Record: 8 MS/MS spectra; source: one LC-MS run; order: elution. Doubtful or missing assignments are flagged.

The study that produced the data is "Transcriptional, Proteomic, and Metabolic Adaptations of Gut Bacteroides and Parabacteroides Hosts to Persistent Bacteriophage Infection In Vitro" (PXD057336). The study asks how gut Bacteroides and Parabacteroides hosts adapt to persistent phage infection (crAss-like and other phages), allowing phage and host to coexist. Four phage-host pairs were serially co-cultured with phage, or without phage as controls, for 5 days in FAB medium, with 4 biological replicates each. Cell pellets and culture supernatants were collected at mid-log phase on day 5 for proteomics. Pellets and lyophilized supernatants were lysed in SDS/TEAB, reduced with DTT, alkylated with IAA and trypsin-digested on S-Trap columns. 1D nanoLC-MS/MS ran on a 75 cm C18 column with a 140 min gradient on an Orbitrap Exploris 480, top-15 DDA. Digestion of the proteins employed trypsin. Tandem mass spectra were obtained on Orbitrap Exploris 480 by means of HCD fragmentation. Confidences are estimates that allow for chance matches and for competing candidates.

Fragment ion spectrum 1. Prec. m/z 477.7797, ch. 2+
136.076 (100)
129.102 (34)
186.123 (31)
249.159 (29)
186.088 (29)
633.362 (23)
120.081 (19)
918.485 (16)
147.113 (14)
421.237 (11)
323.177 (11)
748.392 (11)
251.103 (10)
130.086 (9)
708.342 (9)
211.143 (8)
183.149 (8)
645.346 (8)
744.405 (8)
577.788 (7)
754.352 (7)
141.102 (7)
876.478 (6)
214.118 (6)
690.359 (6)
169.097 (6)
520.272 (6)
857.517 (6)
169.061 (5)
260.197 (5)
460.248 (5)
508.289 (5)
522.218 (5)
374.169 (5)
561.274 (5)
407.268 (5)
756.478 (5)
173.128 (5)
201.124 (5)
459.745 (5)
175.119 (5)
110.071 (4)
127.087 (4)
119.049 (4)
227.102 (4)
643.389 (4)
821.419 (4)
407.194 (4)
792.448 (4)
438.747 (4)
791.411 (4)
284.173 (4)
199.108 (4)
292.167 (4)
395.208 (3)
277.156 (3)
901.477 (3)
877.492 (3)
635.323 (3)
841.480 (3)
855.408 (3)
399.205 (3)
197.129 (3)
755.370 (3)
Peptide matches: {"LPVHLYGR": "probable"}
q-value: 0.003
Matched peaks:
136.076 (100) immonium Y
129.102 (34) none
186.123 (31) none
249.159 (29) none
186.088 (29) none
633.362 (23) none
120.081 (19) none
918.485 (16) none
147.113 (14) none
421.237 (11) y7++
323.177 (11) y5++
748.392 (11) none
251.103 (10) none
130.086 (9) none
708.342 (9) none
211.143 (8) b2
183.149 (8) a2
645.346 (8) y5
744.405 (8) y6
577.788 (7) none
754.352 (7) none
141.102 (7) none
876.478 (6) none
214.118 (6) none
690.359 (6) none
169.097 (6) none
520.272 (6) none
857.517 (6) none
169.061 (5) none
260.197 (5) none
460.248 (5) none
508.289 (5) y4
522.218 (5) none
374.169 (5) none
561.274 (5) none
407.268 (5) none
756.478 (5) none
173.128 (5) none
201.124 (5) none
459.745 (5) none
175.119 (5) y1
110.071 (4) immonium H
127.087 (4) none
119.049 (4) none
227.102 (4) none
643.389 (4) none
821.419 (4) none
407.194 (4) none
792.448 (4) none
438.747 (4) none
791.411 (4) none
284.173 (4) none
199.108 (4) none
292.167 (4) none
395.208 (3) y3
277.156 (3) none
901.477 (3) none
877.492 (3) none
635.323 (3) none
841.480 (3) y7
855.408 (3) none
399.205 (3) none
197.129 (3) none
755.370 (3) none

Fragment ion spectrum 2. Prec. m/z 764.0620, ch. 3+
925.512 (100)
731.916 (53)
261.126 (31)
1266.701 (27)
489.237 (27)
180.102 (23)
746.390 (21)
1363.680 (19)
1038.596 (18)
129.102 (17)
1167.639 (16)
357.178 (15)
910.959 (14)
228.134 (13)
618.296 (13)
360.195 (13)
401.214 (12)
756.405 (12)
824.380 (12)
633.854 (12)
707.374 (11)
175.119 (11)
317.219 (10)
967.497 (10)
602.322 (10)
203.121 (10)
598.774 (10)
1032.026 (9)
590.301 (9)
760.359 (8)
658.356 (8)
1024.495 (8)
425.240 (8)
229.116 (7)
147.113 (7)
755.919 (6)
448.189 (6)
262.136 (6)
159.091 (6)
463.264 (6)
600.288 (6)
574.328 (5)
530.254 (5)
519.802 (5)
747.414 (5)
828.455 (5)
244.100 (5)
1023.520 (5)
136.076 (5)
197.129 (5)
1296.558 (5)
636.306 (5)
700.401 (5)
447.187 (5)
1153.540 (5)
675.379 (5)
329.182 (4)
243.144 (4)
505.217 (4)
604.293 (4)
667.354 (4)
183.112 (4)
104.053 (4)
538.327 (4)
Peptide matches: {"AGVEITNNKPIEVTGYN[Deamidated]INDK": "uncertain", "AGVEITNNKPIEVTGYNIN[Deamidated]DK": "uncertain"}
Matched peaks under the best match:
925.512 (100) none
731.916 (53) none
261.126 (31) none
1266.701 (27) none
489.237 (27) none
180.102 (23) none
746.390 (21) y13++
1363.680 (19) y12
1038.596 (18) none
129.102 (17) y1-H2O
1167.639 (16) none
357.178 (15) b4
910.959 (14) y16++
228.134 (13) b3
618.296 (13) none
360.195 (13) none
401.214 (12) none
756.405 (12) none
824.380 (12) y7
633.854 (12) none
707.374 (11) none
175.119 (11) none
317.219 (10) none
967.497 (10) y17++
602.322 (10) none
203.121 (10) none
598.774 (10) none
1032.026 (9) y18++
590.301 (9) none
760.359 (8) none
658.356 (8) none
1024.495 (8) y9
425.240 (8) none
229.116 (7) none
147.113 (7) y1
755.919 (6) none
448.189 (6) none
262.136 (6) y2
159.091 (6) none
463.264 (6) none
600.288 (6) none
574.328 (5) none
530.254 (5) none
519.802 (5) none
747.414 (5) none
828.455 (5) none
244.100 (5) none
1023.520 (5) y18-NH3++
136.076 (5) immonium Y
197.129 (5) none
1296.558 (5) none
636.306 (5) none
700.401 (5) none
447.187 (5) none
1153.540 (5) y10
675.379 (5) none
329.182 (4) a4
243.144 (4) none
505.217 (4) none
604.293 (4) y5
667.354 (4) none
183.112 (4) none
104.053 (4) none
538.327 (4) none

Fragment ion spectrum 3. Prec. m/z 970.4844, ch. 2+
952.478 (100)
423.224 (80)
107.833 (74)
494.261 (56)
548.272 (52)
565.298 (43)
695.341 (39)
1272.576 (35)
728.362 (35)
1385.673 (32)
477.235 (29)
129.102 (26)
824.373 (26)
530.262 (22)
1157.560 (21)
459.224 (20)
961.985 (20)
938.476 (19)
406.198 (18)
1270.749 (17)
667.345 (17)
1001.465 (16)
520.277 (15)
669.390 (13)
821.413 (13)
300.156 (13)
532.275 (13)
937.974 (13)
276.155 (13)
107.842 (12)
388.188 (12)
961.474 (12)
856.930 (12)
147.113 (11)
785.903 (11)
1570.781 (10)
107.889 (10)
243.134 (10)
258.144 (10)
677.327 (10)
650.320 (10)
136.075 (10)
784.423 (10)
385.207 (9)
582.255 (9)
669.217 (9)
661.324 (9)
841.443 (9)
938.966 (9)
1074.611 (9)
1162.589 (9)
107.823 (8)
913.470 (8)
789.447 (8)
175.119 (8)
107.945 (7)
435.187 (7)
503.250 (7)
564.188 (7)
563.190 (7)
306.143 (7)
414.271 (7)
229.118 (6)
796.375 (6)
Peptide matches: {"FSGDM[Oxidation]DPVTALTIDKGQK as its M+1 isotope": "uncertain"}
Matched peaks:
952.478 (100) none
423.224 (80) none
107.833 (74) none
494.261 (56) none
548.272 (52) none
565.298 (43) none
695.341 (39) none
1272.576 (35) none
728.362 (35) none
1385.673 (32) none
477.235 (29) none
129.102 (26) y1-H2O
824.373 (26) b16-NH3++
530.262 (22) none
1157.560 (21) none
459.224 (20) none
961.985 (20) none
938.476 (19) prec-CH4SO++ M+1
406.198 (18) none
1270.749 (17) y12
667.345 (17) none
1001.465 (16) none
520.277 (15) none
669.390 (13) none
821.413 (13) none
300.156 (13) none
532.275 (13) none
937.974 (13) prec-CH4SO++
276.155 (13) none
107.842 (12) none
388.188 (12) none
961.474 (12) prec-NH3++
856.930 (12) none
147.113 (11) y1
785.903 (11) none
1570.781 (10) none
107.889 (10) none
243.134 (10) none
258.144 (10) y2-NH3
677.327 (10) none
650.320 (10) none
136.075 (10) none
784.423 (10) none
385.207 (9) none
582.255 (9) none
669.217 (9) b6
661.324 (9) none
841.443 (9) none
938.966 (9) none
1074.611 (9) y10
1162.589 (9) none
107.823 (8) none
913.470 (8) none
789.447 (8) y7
175.119 (8) none
107.945 (7) none
435.187 (7) none
503.250 (7) none
564.188 (7) none
563.190 (7) none
306.143 (7) none
414.271 (7) none
229.118 (6) none
796.375 (6) none

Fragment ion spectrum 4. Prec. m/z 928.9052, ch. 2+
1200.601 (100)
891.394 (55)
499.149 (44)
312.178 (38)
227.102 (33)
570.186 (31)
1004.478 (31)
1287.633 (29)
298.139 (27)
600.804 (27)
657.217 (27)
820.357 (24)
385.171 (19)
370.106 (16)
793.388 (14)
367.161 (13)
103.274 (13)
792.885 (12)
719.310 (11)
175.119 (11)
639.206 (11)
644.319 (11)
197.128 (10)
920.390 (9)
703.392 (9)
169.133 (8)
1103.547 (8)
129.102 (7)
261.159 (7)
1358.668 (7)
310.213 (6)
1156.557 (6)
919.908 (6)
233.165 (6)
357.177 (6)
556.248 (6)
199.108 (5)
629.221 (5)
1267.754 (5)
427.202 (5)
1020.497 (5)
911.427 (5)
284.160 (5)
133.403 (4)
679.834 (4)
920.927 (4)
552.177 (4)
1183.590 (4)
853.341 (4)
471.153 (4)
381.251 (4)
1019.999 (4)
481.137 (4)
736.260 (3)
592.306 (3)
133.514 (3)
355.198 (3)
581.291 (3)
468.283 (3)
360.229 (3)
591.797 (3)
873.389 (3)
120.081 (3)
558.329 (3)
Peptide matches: {"C[Pyro-carbamidomethyl]EPEASPVIATYEDHR": "favoured"}
Matched peaks:
1200.601 (100) y10
891.394 (55) y7
499.149 (44) b4
312.178 (38) y2
227.102 (33) int EP
570.186 (31) b5
1004.478 (31) y8
1287.633 (29) y11
298.139 (27) int PEA
600.804 (27) y10++
657.217 (27) b6
820.357 (24) y6
385.171 (19) int PEAS
370.106 (16) b3
793.388 (14) y14++ M+1
367.161 (13) none
103.274 (13) none
792.885 (12) y14++
719.310 (11) y5
175.119 (11) y1
639.206 (11) b6-H2O
644.319 (11) y11++
197.128 (10) int PV
920.390 (9) prec-NH3++
703.392 (9) none
169.133 (8) int PV-CO
1103.547 (8) y9
129.102 (7) none
261.159 (7) none
1358.668 (7) y12
310.213 (6) int PVI
1156.557 (6) none
919.908 (6) prec-H2O++
233.165 (6) none
357.177 (6) none
556.248 (6) y4
199.108 (5) int EP-CO
629.221 (5) a6
1267.754 (5) none
427.202 (5) y3
1020.497 (5) none
911.427 (5) none
284.160 (5) int SPV
133.403 (4) none
679.834 (4) y12++
920.927 (4) none
552.177 (4) b5-H2O
1183.590 (4) none
853.341 (4) b8
471.153 (4) a4
381.251 (4) int PVIA
1019.999 (4) none
481.137 (4) b4-H2O
736.260 (3) b7-H2O
592.306 (3) none
133.514 (3) none
355.198 (3) int ASPV
581.291 (3) int PEASPV
468.283 (3) none
360.229 (3) none
591.797 (3) y10-H2O++
873.389 (3) y7-H2O
120.081 (3) none
558.329 (3) none

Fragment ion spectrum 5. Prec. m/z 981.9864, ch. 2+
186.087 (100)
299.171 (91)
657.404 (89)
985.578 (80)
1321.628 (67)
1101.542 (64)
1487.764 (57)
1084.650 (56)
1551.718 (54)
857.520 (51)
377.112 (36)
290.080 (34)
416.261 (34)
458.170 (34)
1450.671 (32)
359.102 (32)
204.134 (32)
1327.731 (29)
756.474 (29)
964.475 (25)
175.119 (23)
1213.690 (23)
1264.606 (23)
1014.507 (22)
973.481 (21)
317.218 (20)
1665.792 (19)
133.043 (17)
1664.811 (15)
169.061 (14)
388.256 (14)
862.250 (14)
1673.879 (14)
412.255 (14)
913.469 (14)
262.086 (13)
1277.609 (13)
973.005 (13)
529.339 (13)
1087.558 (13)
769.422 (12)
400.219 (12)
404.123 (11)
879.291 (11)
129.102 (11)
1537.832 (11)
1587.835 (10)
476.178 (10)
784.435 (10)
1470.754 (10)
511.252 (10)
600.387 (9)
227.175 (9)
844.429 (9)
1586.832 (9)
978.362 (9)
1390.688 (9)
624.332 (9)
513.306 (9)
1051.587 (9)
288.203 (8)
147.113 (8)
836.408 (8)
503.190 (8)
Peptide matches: {"GQILTEGYSTEN[Ammonia-loss]GELALGK": "favoured"}
Matched peaks:
186.087 (100) b2
299.171 (91) b3
657.404 (89) none
985.578 (80) none
1321.628 (67) y13
1101.542 (64) y11
1487.764 (57) none
1084.650 (56) none
1551.718 (54) y15
857.520 (51) none
377.112 (36) none
290.080 (34) none
416.261 (34) none
458.170 (34) none
1450.671 (32) y14
359.102 (32) none
204.134 (32) y2
1327.731 (29) none
756.474 (29) none
964.475 (25) none
175.119 (23) none
1213.690 (23) none
1264.606 (23) y12
1014.507 (22) y10
973.481 (21) prec-NH3++
317.218 (20) y3
1665.792 (19) none
133.043 (17) none
1664.811 (15) y16
169.061 (14) b2-NH3
388.256 (14) y4
862.250 (14) none
1673.879 (14) none
412.255 (14) b4
913.469 (14) y9
262.086 (13) none
1277.609 (13) none
973.005 (13) none
529.339 (13) none
1087.558 (13) none
769.422 (12) none
400.219 (12) none
404.123 (11) none
879.291 (11) none
129.102 (11) y1-H2O
1537.832 (11) none
1587.835 (10) none
476.178 (10) none
784.435 (10) none
1470.754 (10) none
511.252 (10) none
600.387 (9) none
227.175 (9) int IL
844.429 (9) none
1586.832 (9) none
978.362 (9) none
1390.688 (9) none
624.332 (9) b6-H2O
513.306 (9) b5
1051.587 (9) none
288.203 (8) none
147.113 (8) y1
836.408 (8) none
503.190 (8) none

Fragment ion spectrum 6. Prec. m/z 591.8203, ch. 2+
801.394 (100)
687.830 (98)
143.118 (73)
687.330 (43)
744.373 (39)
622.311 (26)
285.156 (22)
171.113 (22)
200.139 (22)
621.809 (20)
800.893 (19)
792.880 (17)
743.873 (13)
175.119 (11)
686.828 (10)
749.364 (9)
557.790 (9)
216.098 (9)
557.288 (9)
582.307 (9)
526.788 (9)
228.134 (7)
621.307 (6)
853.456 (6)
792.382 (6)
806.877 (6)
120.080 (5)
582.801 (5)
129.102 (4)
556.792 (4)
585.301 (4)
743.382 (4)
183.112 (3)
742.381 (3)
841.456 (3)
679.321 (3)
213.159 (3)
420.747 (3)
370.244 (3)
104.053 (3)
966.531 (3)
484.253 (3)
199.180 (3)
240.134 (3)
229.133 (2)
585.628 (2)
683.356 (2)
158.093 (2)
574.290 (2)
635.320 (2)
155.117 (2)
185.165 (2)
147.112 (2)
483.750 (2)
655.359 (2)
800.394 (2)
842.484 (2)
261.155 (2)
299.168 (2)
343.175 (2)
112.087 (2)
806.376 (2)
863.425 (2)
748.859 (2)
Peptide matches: {"TNLGIQFFNK as its M+1 isotope": "outside chance", "TNLGLQFFNK as its M+1 isotope": "outside chance"}
Matched peaks under the best match:
801.394 (100) none
687.830 (98) none
143.118 (73) none
687.330 (43) none
744.373 (39) none
622.311 (26) none
285.156 (22) none
171.113 (22) none
200.139 (22) none
621.809 (20) none
800.893 (19) none
792.880 (17) none
743.873 (13) none
175.119 (11) none
686.828 (10) none
749.364 (9) none
557.790 (9) none
216.098 (9) b2
557.288 (9) none
582.307 (9) prec-H2O++
526.788 (9) none
228.134 (7) none
621.307 (6) none
853.456 (6) y7
792.382 (6) none
806.877 (6) none
120.080 (5) immonium F
582.801 (5) prec-NH3++
129.102 (4) y1-H2O
556.792 (4) none
585.301 (4) none
743.382 (4) none
183.112 (3) none
742.381 (3) none
841.456 (3) none
679.321 (3) none
213.159 (3) none
420.747 (3) none
370.244 (3) none
104.053 (3) none
966.531 (3) y8
484.253 (3) none
199.180 (3) none
240.134 (3) none
229.133 (2) none
585.628 (2) none
683.356 (2) y5
158.093 (2) none
574.290 (2) none
635.320 (2) none
155.117 (2) none
185.165 (2) none
147.112 (2) y1
483.750 (2) none
655.359 (2) none
800.394 (2) none
842.484 (2) none
261.155 (2) y2
299.168 (2) none
343.175 (2) none
112.087 (2) none
806.376 (2) none
863.425 (2) none
748.859 (2) none

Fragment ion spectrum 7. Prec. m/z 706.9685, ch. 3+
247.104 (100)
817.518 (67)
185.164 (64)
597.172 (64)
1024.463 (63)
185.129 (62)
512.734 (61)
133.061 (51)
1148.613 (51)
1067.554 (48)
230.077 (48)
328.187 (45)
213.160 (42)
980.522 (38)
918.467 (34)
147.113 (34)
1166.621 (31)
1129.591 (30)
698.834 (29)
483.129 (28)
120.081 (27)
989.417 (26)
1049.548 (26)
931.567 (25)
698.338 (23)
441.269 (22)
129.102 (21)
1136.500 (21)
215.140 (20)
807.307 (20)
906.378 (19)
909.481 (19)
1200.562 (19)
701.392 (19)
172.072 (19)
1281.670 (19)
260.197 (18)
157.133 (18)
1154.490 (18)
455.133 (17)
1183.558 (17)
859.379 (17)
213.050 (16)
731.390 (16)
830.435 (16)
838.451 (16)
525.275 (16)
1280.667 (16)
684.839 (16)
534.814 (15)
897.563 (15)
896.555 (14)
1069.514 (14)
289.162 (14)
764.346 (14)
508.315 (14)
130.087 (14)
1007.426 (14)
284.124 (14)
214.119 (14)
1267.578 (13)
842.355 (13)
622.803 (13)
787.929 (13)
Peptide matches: {"DGNSC[Carbamidomethyl]DPQPGEMEALLDNR as its M+1 isotope": "uncertain"}
Matched peaks:
247.104 (100) none
817.518 (67) none
185.164 (64) none
597.172 (64) none
1024.463 (63) none
185.129 (62) none
512.734 (61) none
133.061 (51) none
1148.613 (51) none
1067.554 (48) none
230.077 (48) none
328.187 (45) none
213.160 (42) none
980.522 (38) none
918.467 (34) none
147.113 (34) none
1166.621 (31) none
1129.591 (30) none
698.834 (29) none
483.129 (28) none
120.081 (27) none
989.417 (26) none
1049.548 (26) none
931.567 (25) none
698.338 (23) none
441.269 (22) none
129.102 (21) none
1136.500 (21) none
215.140 (20) none
807.307 (20) none
906.378 (19) none
909.481 (19) none
1200.562 (19) none
701.392 (19) y6
172.072 (19) none
1281.670 (19) none
260.197 (18) none
157.133 (18) none
1154.490 (18) none
455.133 (17) none
1183.558 (17) none
859.379 (17) none
213.050 (16) none
731.390 (16) none
830.435 (16) y7
838.451 (16) none
525.275 (16) none
1280.667 (16) none
684.839 (16) none
534.814 (15) none
897.563 (15) none
896.555 (14) none
1069.514 (14) none
289.162 (14) y2
764.346 (14) none
508.315 (14) none
130.087 (14) none
1007.426 (14) none
284.124 (14) none
214.119 (14) none
1267.578 (13) none
842.355 (13) none
622.803 (13) y11++
787.929 (13) none

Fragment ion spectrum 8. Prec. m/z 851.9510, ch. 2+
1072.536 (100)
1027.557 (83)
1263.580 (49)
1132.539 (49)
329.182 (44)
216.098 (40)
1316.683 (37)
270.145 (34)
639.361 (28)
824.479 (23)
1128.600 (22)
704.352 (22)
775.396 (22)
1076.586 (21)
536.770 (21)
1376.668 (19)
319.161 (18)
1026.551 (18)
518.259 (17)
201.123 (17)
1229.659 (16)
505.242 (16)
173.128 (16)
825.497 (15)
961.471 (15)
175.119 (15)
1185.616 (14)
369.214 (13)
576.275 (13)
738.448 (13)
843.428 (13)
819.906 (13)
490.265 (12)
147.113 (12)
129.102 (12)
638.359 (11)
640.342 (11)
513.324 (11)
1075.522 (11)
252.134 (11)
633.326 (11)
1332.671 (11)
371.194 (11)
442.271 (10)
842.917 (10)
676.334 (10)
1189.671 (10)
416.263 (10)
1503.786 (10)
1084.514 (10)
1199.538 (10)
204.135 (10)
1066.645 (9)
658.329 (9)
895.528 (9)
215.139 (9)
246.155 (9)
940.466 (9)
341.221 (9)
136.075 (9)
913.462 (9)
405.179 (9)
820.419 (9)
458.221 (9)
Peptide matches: {"LSSVSTTPLLQAWN[Deamidated]GK": "secure"}
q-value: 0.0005
Matched peaks:
1072.536 (100) none
1027.557 (83) y9
1263.580 (49) none
1132.539 (49) none
329.182 (44) none
216.098 (40) none
1316.683 (37) y12
270.145 (34) b3-H2O
639.361 (28) none
824.479 (23) none
1128.600 (22) y10
704.352 (22) none
775.396 (22) none
1076.586 (21) none
536.770 (21) none
1376.668 (19) none
319.161 (18) y3
1026.551 (18) none
518.259 (17) none
201.123 (17) b2
1229.659 (16) y11
505.242 (16) y4
173.128 (16) a2
825.497 (15) none
961.471 (15) none
175.119 (15) none
1185.616 (14) none
369.214 (13) b4-H2O
576.275 (13) y5
738.448 (13) none
843.428 (13) none
819.906 (13) none
490.265 (12) none
147.113 (12) y1
129.102 (12) y1-H2O
638.359 (11) none
640.342 (11) none
513.324 (11) none
1075.522 (11) none
252.134 (11) none
633.326 (11) none
1332.671 (11) none
371.194 (11) none
442.271 (10) none
842.917 (10) none
676.334 (10) none
1189.671 (10) none
416.263 (10) none
1503.786 (10) none
1084.514 (10) none
1199.538 (10) none
204.135 (10) y2
1066.645 (9) none
658.329 (9) none
895.528 (9) none
215.139 (9) none
246.155 (9) none
940.466 (9) none
341.221 (9) none
136.075 (9) none
913.462 (9) none
405.179 (9) none
820.419 (9) none
458.221 (9) none